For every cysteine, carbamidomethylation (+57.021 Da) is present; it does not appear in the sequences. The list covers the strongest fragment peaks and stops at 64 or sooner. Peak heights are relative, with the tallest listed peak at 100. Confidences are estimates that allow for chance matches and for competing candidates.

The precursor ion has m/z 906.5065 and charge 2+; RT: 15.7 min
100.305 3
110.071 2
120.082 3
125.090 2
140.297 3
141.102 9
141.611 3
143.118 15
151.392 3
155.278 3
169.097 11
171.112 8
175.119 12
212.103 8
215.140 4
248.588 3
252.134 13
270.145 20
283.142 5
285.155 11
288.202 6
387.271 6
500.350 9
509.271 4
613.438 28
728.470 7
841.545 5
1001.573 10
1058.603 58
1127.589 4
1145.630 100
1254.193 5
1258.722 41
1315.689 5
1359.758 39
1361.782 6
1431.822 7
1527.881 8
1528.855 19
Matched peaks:
175.119 y1
288.202 y2
387.271 y3
500.350 y4
613.438 y5
728.470 y6
841.545 y7
1001.573 y8
1058.603 y9
1145.630 y10
1258.722 y11
1359.758 y12
171.112 b2
285.155 b3
143.118 a2
141.102 int(PA-CO)
169.097 int(PA)
212.103 int(NP)
215.140 int(TL)
252.134 int(PAT-H2O)
270.145 int(PAT)
Leading candidate: GLNPATLSGCIDIIVIR (near certain, 99%)
Chemical formula: C79H138N22O24S | Error: +0.5 ppm | Intensity explained: 83% | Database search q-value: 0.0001 | Precursor neutral mass: 1810.998 Da | Stretches of unproven order: G1-L2, P4-A5

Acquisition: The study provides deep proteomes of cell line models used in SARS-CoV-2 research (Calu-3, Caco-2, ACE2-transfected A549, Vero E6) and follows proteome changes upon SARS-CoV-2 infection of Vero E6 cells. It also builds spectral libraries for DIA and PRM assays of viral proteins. Sample details: material: cells. The protease here was trypsin. Acquired on Orbitrap Fusion Lumos.